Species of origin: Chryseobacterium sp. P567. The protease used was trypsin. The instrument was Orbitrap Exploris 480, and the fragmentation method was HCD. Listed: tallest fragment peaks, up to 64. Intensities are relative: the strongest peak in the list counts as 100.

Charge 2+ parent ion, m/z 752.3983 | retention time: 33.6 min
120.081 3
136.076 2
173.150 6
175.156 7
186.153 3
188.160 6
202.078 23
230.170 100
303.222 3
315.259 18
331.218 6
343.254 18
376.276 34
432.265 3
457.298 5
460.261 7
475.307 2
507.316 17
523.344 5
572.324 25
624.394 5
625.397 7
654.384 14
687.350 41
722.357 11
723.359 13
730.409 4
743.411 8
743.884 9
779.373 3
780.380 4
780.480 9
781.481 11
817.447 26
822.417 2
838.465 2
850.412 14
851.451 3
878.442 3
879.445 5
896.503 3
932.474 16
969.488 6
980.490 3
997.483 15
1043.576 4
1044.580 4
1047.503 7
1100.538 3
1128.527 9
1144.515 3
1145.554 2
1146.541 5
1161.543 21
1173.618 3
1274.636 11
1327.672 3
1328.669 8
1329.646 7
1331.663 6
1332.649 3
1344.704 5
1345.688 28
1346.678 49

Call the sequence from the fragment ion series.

The neutral mass calculated from the precursor m/z 752.3983 and charge 2+ is 1502.782 Da.

y series | from C-terminus | start H2O + H+ (19.018):
y1 376.276: +357.258 = K(+229.16)
y2 507.316: +131.040 = M
y3 654.384: +147.068 = F
y4 817.447: +163.063 = Y
y5 932.474: +115.027 = D
y6 1047.503: +115.029 = D
y7 1161.543: +114.040 = N
Last y -> MH+ (whole peptide): 342.25 = L/I with the terminal +229.16

b ions in order from the N-terminus, measured from a proton (1.007):
b1 343.254: +342.247 = L/I with the terminal +229.16
b2 457.298: +114.044 = N
b3 572.324: +115.026 = D
b4 687.350: +115.026 = D
b5 850.412: +163.062 = Y
b6 997.483: +147.071 = F
b7 1128.527: +131.044 = M
Delta (MH+ - H2O - last b): 357.25 = K(+229.16)

With a calculated mass of 1502.784 Da, [+229.1629]-INDDYFMK[+229.1629] is the matched peptide. The ladders do not distinguish L from I.

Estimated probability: 99%
What each peak is: 120.081 = imm F | 136.076 = imm Y | 230.170 = cleaved tag | 315.259 = a1 | 343.254 = b1 | 376.276 = y1 | 457.298 = b2 | 507.316 = y2 | 572.324 = b3 | 654.384 = y3 | 687.350 = b4 | 743.884 = precursor-NH3²⁺ | 817.447 = y4 | 822.417 = a5 | 850.412 = b5 | 932.474 = y5 | 969.488 = a6 | 997.483 = b6 | 1047.503 = y6 | 1128.527 = b7 | 1144.515 = y7-NH3 | 1161.543 = y7